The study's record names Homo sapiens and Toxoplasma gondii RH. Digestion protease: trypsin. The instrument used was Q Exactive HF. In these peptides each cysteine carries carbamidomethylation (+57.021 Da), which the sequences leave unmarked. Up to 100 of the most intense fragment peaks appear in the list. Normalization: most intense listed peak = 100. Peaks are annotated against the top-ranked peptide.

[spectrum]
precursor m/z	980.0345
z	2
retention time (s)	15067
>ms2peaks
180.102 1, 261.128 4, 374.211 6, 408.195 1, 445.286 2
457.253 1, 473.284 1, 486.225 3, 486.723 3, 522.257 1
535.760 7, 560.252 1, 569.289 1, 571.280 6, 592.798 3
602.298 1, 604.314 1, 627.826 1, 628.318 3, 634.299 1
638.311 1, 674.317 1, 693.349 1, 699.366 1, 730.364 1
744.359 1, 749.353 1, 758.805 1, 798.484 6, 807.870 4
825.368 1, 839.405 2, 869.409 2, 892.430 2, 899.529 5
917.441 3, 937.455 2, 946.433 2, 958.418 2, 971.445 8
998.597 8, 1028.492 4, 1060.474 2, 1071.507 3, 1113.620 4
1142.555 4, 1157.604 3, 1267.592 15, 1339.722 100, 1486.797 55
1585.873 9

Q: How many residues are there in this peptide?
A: 17 residues.

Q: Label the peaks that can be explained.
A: 798.484: y7, 899.529: y8 +T, 998.597: y9 +V, 1113.620: y10 +D, 1339.722: y12 +PE, 1486.797: y13 +F, 1585.873: y14 +V, 261.128: b2 +IM(+15.99), 374.211: b3 +L, 473.284: b4 +V, 445.286: a4

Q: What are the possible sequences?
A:
  IM(+15.99)LVFPEDVTPQVLVSR - 0.99

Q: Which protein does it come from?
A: Rhoptry kinase family protein ROP39 (BN1205_072800, V4Z9F7, Toxoplasma gondii), residues 314 to 330.

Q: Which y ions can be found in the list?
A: y7, y8, y9, y10, y12, y13 and y14.